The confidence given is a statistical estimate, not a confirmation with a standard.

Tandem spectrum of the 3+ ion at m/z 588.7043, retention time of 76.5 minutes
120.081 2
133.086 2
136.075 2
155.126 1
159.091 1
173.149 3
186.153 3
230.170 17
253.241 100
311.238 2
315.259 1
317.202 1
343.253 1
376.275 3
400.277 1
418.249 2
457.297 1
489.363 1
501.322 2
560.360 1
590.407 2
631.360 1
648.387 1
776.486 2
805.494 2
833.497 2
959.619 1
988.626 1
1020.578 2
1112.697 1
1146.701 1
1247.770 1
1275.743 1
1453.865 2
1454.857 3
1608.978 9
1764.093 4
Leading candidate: (tmt)-STVNK(tmt)WTLK(tmt)
Estimated probability: 0.90
Alternatives: n/a
Elemental formula: C73[13C]12H141N16[15N]3O20; Error: -0.2 ppm; Source protein: WD repeat-containing protein 48 (WDR48, Q8TAF3); Location: 319-327; Taxon: Homo sapiens; Stretches of unproven order: V3-N4
Peaks accounted for: 376.275 = y1+, 489.363 = y2+, 590.407 = y3+, 776.486 = y4+, 317.202 = b1+, 418.249 = b2+, 631.360 = b4+, 988.626 = b5+, 1275.743 = b7+, 1764.093 = prec+, 159.091 = Imm-W, 230.170 = intact tag

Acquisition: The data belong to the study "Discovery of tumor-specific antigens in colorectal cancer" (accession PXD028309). Organism of origin: Homo sapiens. Sample details: material: colon tissue (tumor and matched normal adjacent tissue); clinical group: colorectal cancer patient; extract: MHC class I immunoprecipitation (W6/32); tmt channels: normal adjacent tissue (126) and tumor (127N). The proteins underwent trypsin digestion. Measured on Orbitrap Exploris 480.